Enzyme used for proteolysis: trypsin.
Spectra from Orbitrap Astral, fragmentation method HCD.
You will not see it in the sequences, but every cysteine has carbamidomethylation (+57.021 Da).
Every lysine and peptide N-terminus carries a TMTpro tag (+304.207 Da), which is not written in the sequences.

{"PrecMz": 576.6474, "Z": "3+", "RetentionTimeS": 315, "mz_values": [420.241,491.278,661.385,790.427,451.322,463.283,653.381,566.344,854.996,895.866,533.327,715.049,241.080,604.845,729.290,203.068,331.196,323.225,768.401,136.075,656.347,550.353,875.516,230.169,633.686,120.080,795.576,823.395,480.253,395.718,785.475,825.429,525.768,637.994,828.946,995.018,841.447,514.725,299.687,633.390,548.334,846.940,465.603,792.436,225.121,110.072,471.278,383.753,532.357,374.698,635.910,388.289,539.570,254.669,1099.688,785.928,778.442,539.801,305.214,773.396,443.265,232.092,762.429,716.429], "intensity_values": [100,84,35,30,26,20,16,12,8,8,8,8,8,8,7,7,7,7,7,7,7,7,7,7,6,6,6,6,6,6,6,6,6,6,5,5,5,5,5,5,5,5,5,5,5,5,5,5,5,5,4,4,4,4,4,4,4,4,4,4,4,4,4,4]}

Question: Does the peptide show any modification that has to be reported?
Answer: Modifications to report: none.

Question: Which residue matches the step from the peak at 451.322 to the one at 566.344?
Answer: Observed 115.022, residue mass 115.027, matched to aspartate (D).

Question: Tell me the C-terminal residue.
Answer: Lysine, written K.

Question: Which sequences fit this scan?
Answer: DLQELGDSDK
Match probability: 0.99

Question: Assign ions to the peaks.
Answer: 420.241 [b1]; 661.385 [b3]; 790.427 [b4]; 451.322 [y1]; 653.381 [y3]; 566.344 [y2]; 533.327 [b2]; 203.068 [int DS]; 768.401 [y4]; 825.429 [y5]; 525.768 [y7-NH3^2]; 633.390 [a3]; 548.334 [y2-H2O]; 305.214 [intact tag]; 773.396 [b4-NH3]; 762.429 [a4]

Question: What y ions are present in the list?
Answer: y1, y2, y3, y4 and y5.

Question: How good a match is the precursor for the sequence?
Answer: Using the theoretical m/z of 576.6484, one obtains an error of -1.8 ppm.

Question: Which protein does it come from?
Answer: Neural cell adhesion molecule L1 (L1CAM, P32004), residues 559 to 568.